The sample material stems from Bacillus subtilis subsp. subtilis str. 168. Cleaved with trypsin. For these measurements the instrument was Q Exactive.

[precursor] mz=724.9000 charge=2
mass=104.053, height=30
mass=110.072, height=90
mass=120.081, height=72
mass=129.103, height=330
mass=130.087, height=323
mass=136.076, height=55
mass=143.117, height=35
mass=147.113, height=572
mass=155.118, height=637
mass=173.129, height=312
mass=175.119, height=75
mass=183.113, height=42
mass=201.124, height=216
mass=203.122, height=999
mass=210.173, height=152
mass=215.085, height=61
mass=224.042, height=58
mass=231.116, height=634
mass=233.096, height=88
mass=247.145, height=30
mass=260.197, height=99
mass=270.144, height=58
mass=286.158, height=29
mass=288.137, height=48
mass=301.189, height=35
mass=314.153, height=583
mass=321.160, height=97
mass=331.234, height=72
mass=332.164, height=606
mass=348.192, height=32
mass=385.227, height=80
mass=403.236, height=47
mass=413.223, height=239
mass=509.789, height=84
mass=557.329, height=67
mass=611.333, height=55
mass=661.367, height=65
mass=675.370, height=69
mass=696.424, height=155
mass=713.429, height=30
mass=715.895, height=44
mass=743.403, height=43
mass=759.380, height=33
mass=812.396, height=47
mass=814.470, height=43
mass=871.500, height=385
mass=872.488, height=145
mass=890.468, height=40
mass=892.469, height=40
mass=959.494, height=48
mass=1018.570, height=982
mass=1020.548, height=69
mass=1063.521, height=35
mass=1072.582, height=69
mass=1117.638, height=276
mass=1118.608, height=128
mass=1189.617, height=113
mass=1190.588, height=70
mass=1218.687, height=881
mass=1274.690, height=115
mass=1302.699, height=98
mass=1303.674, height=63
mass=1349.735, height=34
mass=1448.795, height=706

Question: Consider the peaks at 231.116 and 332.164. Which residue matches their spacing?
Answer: They sit 101.048 apart, and that matches threonine (T) (residue mass 101.048).

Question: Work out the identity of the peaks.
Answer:
y1 +K 147.113
y2 +I 260.197
y3 +A 331.234
y5 +PE 557.329
y6 +R 713.429
y7 +T 814.470
y8 +G 871.500
y9 +F 1018.570
y9^2 509.789
y10 +V 1117.638
y11 +T 1218.687
y12 +M 1349.735
y12^2 675.370
b2 +VM 231.116
b3 +T 332.164
b8 892.469
b12 1302.699
y1-H2O 129.103
y1-NH3 130.087
b3-H2O 314.153
b4-H2O 413.223
a2 203.122
a12 1274.690
prec-H2O^2 715.895
prec 1448.795
int(TV-CO) 173.129
int(TV-H2O) 183.113
int(TV) 201.124
int(MT-H2O) 215.085
int(MT) 233.096
int(VF) 247.145
int(TVF) 348.192
immonium M 104.053
immonium F 120.081

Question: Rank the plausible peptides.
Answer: VMTVFGTRPEAIK
Estimated confidence: 0.99
Also possible: none found

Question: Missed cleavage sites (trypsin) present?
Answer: No missed sites.

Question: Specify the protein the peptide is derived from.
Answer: UDP-N-acetylglucosamine 2-epimerase (mnaA, P39131), residues 6 to 18.

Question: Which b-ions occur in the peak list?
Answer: b2, b3, b8 and b12.

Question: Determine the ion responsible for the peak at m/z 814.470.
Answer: The m/z 814.470 peak is y7, meaning the last 7 residues (TRPEAIK), charge 1+.